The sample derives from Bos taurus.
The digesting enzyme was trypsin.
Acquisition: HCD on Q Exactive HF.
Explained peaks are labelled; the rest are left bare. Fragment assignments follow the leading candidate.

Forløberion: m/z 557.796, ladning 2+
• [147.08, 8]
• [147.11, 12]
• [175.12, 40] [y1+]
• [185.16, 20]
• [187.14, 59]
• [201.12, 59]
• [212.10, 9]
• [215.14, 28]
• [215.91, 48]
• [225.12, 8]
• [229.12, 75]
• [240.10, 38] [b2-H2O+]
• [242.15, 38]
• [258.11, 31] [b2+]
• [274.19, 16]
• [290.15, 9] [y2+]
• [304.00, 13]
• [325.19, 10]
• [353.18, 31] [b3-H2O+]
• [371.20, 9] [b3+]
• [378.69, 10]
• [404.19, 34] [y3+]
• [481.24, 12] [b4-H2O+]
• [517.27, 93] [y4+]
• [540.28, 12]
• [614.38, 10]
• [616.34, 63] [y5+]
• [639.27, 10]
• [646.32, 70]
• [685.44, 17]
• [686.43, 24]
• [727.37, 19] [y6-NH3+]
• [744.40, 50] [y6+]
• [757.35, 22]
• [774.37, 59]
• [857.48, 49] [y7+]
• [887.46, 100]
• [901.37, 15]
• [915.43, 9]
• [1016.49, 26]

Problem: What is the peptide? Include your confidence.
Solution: EQLQVLNDR [99%]

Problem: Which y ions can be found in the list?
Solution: y1, y2, y3, y4, y5, y6 and y7.

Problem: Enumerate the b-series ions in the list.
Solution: b2 and b3.